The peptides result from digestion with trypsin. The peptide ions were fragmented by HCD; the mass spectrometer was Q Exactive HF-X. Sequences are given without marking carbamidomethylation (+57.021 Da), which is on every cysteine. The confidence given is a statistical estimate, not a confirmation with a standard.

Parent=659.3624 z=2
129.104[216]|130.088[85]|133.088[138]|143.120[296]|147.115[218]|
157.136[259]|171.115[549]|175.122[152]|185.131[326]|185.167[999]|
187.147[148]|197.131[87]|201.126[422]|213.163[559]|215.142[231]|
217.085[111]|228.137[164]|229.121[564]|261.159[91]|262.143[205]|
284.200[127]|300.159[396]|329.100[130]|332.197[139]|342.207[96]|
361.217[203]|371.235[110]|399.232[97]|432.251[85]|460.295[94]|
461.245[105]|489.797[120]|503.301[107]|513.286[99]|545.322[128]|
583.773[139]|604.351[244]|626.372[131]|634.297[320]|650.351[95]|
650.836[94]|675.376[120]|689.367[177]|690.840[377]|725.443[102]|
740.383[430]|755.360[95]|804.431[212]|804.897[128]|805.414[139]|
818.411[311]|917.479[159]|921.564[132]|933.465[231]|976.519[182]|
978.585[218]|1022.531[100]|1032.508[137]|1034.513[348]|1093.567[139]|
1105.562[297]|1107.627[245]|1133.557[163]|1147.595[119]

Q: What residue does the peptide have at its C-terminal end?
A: Lysine, K.

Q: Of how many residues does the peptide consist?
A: Length: 12 residues.

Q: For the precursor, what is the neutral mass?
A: Computed: 1316.710 Da. Method: (m/z − 1.00728) × 2.

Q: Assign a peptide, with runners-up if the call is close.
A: VALTEETIEANK
Estimated confidence: strong, 90%

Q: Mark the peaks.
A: 147.12 (y1), 261.16 (y2), 332.20 (y3), 461.25 (y4), 675.38 (y6), 933.47 (y8), 1034.51 (y9), 1147.60 (y10), 171.12 (b2), 284.20 (b3), 129.10 (y1-H2O), 130.09 (y1-NH3), 143.12 (a2), 650.35 (precursor-H2O^2)